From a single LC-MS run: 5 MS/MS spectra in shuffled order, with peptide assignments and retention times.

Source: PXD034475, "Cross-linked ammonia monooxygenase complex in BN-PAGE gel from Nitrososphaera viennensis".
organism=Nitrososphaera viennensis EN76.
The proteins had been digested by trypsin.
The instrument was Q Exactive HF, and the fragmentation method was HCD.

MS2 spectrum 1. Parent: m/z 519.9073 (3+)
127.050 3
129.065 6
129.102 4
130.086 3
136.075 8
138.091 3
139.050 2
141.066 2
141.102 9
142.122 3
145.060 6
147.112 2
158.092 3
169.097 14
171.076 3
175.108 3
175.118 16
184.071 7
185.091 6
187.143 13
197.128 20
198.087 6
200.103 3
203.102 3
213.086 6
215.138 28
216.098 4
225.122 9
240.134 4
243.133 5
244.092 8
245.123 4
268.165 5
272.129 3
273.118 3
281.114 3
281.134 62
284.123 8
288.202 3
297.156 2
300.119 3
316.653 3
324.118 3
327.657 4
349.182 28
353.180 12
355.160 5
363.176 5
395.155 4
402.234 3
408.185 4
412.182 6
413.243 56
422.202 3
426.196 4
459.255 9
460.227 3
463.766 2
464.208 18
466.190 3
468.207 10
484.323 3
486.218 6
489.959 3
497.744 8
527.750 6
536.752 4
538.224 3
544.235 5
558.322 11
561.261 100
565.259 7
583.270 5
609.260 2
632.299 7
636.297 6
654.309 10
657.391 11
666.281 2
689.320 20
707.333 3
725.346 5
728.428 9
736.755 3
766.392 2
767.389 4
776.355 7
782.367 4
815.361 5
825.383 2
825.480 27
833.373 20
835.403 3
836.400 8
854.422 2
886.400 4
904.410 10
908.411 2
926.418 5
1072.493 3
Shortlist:
1. EIQDPAAGSGAPDSSR - 99%
Fragment assignments: 127.050 (internal GS-H2O); 129.065 (internal AG); 141.102 (internal PA-CO); 145.060 (internal GS); 158.092 (y1-NH3); 169.097 (internal PA); 175.118 (y1); 185.091 (internal DP-CO); 198.087 (internal AGS-H2O); 200.103 (internal AAG); 213.086 (internal DP); 215.138 (a2); 216.098 (internal AGS); 225.122 (b2-H2O); 240.134 (internal PAA); 243.133 (b2); 244.092 (internal QD); 245.123 (y2-NH3); 272.129 (y5-H2O²⁺); 273.118 (internal AGSG); 281.134 (y5²⁺); 284.123 (internal DPA); 297.156 (internal PAAG); 300.119 (internal PDS); 316.653 (y6²⁺); 349.182 (y3); 353.180 (b3-H2O); 355.160 (internal DPAA); 408.185 (y9-H2O²⁺); 412.182 (internal QDPA); 464.208 (y4); 468.207 (b4-H2O); 486.218 (b4); 527.750 (y12-H2O²⁺); 536.752 (y12²⁺); 544.235 (y5-NH3); 561.261 (y5); 565.259 (b5-H2O); 583.270 (b5); 632.299 (y6); 636.297 (b6-H2O); 654.309 (b6); 689.320 (y7); 707.333 (b7-H2O); 725.346 (b7); 776.355 (y8); 782.367 (b8); 815.361 (y9-H2O); 833.373 (y9); 886.400 (y10-H2O); 904.410 (y10); 908.411 (b10-H2O); 926.418 (b10); 1072.493 (y12)
RT: 33.1 min

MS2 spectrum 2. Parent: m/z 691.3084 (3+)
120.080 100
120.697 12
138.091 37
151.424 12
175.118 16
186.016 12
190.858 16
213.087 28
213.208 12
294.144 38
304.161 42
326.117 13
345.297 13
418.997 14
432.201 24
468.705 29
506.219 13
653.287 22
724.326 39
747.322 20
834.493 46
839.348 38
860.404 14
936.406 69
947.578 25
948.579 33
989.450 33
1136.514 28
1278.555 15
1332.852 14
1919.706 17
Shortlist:
1. FFHWELEFPDAFSDER - 99%
Fragment assignments: 120.080 (immonium F); 175.118 (y1); 213.087 (internal PD); 304.161 (y2); 432.201 (b3); 468.705 (y8²⁺); 506.219 (y4); 653.287 (y5); 724.326 (y6); 747.322 (b5); 839.348 (y7); 860.404 (b6); 936.406 (y8); 989.450 (b7); 1136.514 (b8)
RT: 99.6 min

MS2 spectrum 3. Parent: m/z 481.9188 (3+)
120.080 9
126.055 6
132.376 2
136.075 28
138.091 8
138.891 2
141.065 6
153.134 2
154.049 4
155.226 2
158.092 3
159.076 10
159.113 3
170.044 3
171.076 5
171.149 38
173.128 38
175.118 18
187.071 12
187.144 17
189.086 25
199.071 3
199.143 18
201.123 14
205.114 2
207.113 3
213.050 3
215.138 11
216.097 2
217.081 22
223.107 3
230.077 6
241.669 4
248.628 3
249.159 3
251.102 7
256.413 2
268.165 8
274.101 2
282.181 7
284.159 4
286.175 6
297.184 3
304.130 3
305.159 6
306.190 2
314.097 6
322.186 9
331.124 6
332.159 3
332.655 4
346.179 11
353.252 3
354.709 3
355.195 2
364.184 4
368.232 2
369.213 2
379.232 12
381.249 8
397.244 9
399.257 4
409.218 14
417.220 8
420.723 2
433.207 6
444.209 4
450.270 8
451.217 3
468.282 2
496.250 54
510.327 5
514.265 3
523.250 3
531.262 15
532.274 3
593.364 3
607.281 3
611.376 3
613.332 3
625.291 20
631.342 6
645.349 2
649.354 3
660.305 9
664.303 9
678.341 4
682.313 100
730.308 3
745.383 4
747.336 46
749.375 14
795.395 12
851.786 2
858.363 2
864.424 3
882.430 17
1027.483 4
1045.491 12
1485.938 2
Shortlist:
1. VVSIYSLGESSFR - 99%
Fragment assignments: 120.080 (immonium F); 136.075 (immonium Y); 158.092 (y1-NH3); 159.076 (internal GE-CO); 171.149 (a2); 173.128 (internal SI-CO); 175.118 (y1); 187.071 (internal GE); 189.086 (internal ES-CO); 199.071 (internal ES-H2O); 199.143 (b2); 201.123 (internal SI); 205.114 (y3²⁺); 217.081 (internal ES); 223.107 (internal YS-CO); 248.628 (y4²⁺); 251.102 (internal YS); 268.165 (b3-H2O); 274.101 (internal GES); 286.175 (b3); 305.159 (y2-NH3); 322.186 (y2); 332.655 (y6-H2O²⁺); 364.184 (internal SIY); 381.249 (b4-H2O); 399.257 (b4); 409.218 (y3); 433.207 (y8-NH3²⁺); 451.217 (internal SIYS); 496.250 (y4); 523.250 (y9²⁺); 607.281 (y5-H2O); 625.291 (y5); 631.342 (b6-H2O); 649.354 (b6); 664.303 (y6-H2O); 682.313 (y6); 795.395 (y7); 864.424 (y8-H2O); 882.430 (y8); 1027.483 (y9-H2O); 1045.491 (y9)
RT: 76.9 min

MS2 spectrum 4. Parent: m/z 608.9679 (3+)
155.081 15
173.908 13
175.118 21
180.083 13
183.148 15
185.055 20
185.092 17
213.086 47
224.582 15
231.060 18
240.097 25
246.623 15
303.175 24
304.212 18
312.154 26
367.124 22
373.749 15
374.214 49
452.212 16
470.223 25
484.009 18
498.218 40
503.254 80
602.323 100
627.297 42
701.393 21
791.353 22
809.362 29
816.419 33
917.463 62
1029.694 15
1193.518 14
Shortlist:
1. DDGPIPDVVTDVVEAQR - 99%
Fragment assignments: 155.081 (internal GP); 175.118 (y1); 185.092 (internal PD-CO); 213.086 (internal PD); 231.060 (b2); 303.175 (y2); 312.154 (internal PDV); 367.124 (b4-H2O); 374.214 (y3); 470.223 (a5); 498.218 (b5); 503.254 (y4); 602.323 (y5); 627.297 (internal PDVVTD); 701.393 (y6); 791.353 (b8-H2O); 809.362 (b8); 816.419 (y7); 917.463 (y8)
RT: 100.9 min

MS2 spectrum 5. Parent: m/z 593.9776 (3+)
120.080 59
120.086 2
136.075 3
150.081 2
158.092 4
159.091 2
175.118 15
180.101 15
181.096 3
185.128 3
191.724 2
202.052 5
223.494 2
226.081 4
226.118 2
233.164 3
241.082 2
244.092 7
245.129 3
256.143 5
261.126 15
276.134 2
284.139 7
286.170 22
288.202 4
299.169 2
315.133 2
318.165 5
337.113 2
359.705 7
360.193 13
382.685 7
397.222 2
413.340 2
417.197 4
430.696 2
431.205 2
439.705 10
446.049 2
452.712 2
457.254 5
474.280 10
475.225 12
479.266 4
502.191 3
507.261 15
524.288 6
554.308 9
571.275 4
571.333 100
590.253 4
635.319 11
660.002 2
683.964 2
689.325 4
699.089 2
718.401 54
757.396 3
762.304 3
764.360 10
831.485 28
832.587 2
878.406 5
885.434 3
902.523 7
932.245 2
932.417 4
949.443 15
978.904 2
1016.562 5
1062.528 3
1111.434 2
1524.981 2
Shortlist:
1. IM[Oxidation]VFQENALFPWLR - 99%
Fragment assignments: 120.080 (immonium F); 158.092 (y1-NH3); 159.091 (immonium W); 175.118 (y1); 185.128 (internal AL); 226.081 (internal EN-H2O); 244.092 (internal EN); 245.129 (internal FP); 256.143 (internal PW-CO); 261.126 (b2); 276.134 (internal FQ); 284.139 (internal PW); 286.170 (y4²⁺); 288.202 (y2); 299.169 (internal NAL); 359.705 (y5²⁺); 360.193 (b3); 397.222 (internal PWL); 431.205 (internal FPW); 457.254 (y3-NH3); 474.280 (y3); 479.266 (a4); 507.261 (b4); 554.308 (y4-NH3); 571.333 (y4); 635.319 (b5); 718.401 (y5); 764.360 (b6); 831.485 (y6); 878.406 (b7); 902.523 (y7); 932.417 (b8-NH3); 949.443 (b8); 1016.562 (y8); 1062.528 (b9)
RT: 108.7 min